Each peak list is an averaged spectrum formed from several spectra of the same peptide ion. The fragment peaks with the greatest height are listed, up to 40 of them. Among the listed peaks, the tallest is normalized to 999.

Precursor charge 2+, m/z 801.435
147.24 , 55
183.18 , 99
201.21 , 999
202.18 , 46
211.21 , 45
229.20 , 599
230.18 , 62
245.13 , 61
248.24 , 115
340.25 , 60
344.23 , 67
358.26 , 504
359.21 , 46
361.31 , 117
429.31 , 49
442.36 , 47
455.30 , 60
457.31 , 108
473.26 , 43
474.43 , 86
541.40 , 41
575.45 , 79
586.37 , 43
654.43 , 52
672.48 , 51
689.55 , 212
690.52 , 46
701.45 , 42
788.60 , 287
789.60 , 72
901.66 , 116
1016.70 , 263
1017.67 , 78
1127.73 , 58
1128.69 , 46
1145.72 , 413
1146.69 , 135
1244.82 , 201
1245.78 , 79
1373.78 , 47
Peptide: DLEVEDIVNTLLTK
Certainty: 99%
Could also be: none
Modified residues: none
Elemental formula: C70H120N16O26
Monoisotopic mass: 1600.8560 Da
Residues the ladder does not order: D1-L2
Annotated peaks:
201.21	a2
229.20	b2
358.26	b3
1145.72	y10
788.60	y7
1016.70	y9
689.55	y6
1244.82	y11
1146.69	y10 iso1
361.31	y3
901.66	y8
248.24	y2
457.31	b4
474.43	y4
1245.78	y11 iso1
575.45	y5
1017.67	y9 iso1
789.60	y7 iso1
344.23	y3-NH3
340.25	b3-H2O
1127.73	y10-H2O
147.24	y1
672.48	y6-NH3
429.31	a4
1373.78	y12
442.36	y8-H2O++
690.52	y6 iso1
359.21	b3 iso1
211.21	b2-H2O
586.37	b5
701.45	b6

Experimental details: The sample was prepared from Zea mays. Ions fragmented via HCD. Expect fragment mass errors of up to 0.5 m/z.